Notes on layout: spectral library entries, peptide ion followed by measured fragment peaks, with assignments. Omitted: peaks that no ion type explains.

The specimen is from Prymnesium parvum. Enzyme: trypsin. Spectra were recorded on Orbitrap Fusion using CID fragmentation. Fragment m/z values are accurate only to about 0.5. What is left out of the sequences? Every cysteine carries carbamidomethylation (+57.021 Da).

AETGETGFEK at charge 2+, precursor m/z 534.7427
	173.13 [5] <a2>
	201.15 [12] <b2>
	276.09 [2] <y2>
	302.16 [4] <b3>
	331.12 [7] <a4>
	434.69 [8] <y8(2+)>
	470.31 [2] <b5-H2O>
	480.26 [4] <y4>
	488.17 [3] <b5>
	499.22 [3] <y9(2+)>
	525.75 [100] <parent-H2O(2+)>
	581.33 [4] <y5>
	710.28 [2] <y6>
	767.39 [12] <y7>
	868.43 [43] <y8>
	922.36 [3] <b9>
Posterior probability: 0.99

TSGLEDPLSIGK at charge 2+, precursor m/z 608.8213
	189.11 [10] <b2>
	204.12 [24] <y2>
	228.11 [21] <b3-H2O>
	246.16 [18] <b3>
	317.23 [20] <y3>
	331.19 [25] <a4>
	341.22 [15] <b4-H2O>
	359.19 [28] <b4>
	404.26 [25] <y4>
	470.27 [21] <b5-H2O>
	488.19 [32] <b5>
	585.28 [14] <b6-H2O>
	599.82 [72] <parent-H2O(2+)>
	614.39 [21] <y6>
	729.41 [54] <y7>
	858.50 [100] <y8>
	995.43 [13] <b10-H2O>
	1013.54 [34] <b10>
	1028.60 [51] <y10>
Posterior probability: 0.99